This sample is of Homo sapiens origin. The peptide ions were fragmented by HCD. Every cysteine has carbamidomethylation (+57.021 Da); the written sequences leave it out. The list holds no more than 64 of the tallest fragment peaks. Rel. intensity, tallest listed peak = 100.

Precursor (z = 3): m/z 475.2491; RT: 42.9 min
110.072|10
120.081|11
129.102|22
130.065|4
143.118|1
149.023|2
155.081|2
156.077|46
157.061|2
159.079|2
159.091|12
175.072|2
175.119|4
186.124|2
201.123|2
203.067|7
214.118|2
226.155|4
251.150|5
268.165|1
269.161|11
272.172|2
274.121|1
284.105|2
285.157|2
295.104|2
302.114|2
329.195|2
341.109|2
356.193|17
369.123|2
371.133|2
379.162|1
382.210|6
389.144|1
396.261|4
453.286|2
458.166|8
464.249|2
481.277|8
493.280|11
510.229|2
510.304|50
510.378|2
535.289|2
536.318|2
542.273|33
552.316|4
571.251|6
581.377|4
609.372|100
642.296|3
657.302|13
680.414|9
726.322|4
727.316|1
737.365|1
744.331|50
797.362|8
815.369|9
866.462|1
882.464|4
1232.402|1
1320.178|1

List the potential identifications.
1. KPGINVASDWSIH	near certain, 99%

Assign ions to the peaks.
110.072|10 immonium H
120.081|11 unassigned
129.102|22 unassigned
130.065|4 unassigned
143.118|1 unassigned
149.023|2 unassigned
155.081|2 internal PG
156.077|46 y1
157.061|2 unassigned
159.079|2 unassigned
159.091|12 immonium W
175.072|2 internal SD-CO
175.119|4 unassigned
186.124|2 internal NV-CO
201.123|2 internal SI
203.067|7 internal SD
214.118|2 internal NV
226.155|4 b2
251.150|5 y2-H2O
268.165|1 internal PGI
269.161|11 y2
272.172|2 unassigned
274.121|1 internal WS
284.105|2 unassigned
285.157|2 internal GIN
295.104|2 unassigned
302.114|2 internal DW
329.195|2 unassigned
341.109|2 unassigned
356.193|17 y3
369.123|2 unassigned
371.133|2 internal SDW-H2O
379.162|1 unassigned
382.210|6 internal PGIN
389.144|1 internal SDW
396.261|4 b4
453.286|2 unassigned
458.166|8 unassigned
464.249|2 unassigned
481.277|8 internal PGINV
493.280|11 b5-NH3
510.229|2 unassigned
510.304|50 b5
510.378|2 unassigned
535.289|2 unassigned
536.318|2 unassigned
542.273|33 y4
552.316|4 internal PGINVA
571.251|6 unassigned
581.377|4 a6
609.372|100 b6
642.296|3 unassigned
657.302|13 y5
680.414|9 b7
726.322|4 y6-H2O
727.316|1 unassigned
737.365|1 unassigned
744.331|50 y6
797.362|8 y7-H2O
815.369|9 y7
866.462|1 unassigned
882.464|4 b9
1232.402|1 unassigned
1320.178|1 unassigned